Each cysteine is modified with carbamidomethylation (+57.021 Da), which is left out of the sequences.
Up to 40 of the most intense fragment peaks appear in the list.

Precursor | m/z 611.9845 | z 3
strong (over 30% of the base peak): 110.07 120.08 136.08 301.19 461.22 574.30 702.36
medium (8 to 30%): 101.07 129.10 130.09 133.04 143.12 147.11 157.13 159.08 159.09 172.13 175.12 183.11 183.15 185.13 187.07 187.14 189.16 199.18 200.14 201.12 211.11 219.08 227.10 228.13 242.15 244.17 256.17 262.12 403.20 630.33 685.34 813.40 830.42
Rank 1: LAAM[+15.9949]LNFNLQQLCGPK [0.99]
PTMs: oxidation on M4
Formula: C80H132N22O23S2
Calculated monoisotopic mass: 1832.9277 Da
Intensity explained: 68%
Bonds covered: 11 of 15
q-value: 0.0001
Protein's organism: Homo sapiens
Measured neutral mass: 1832.932 Da
Order taken from the database: L1-A2, L5-N6, F7-L9
Fragment annotation:
ion	m/z
Imm-Q	101.07
Imm-F	120.08
y1-H2O	129.10
y1-NH3	130.09
Imm-C(cam)	133.04
y1	147.11
a2	157.13
b2	185.13
int. LN-CO	200.14
int. AM[+15.9949]	219.08
int. LN	228.13
int. LQ	242.15
y2	244.17
b3	256.17
int. NF	262.12
y3	301.19
b4	403.20
y4	461.22
y5	574.30
b6	630.33
y6-NH3	685.34
y6	702.36
y7-NH3	813.40
y7	830.42

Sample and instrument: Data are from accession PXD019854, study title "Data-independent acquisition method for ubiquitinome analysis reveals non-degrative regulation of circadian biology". The analysed material came from Homo sapiens. The proteins underwent trypsin digestion. These are HCD spectra acquired on Q Exactive.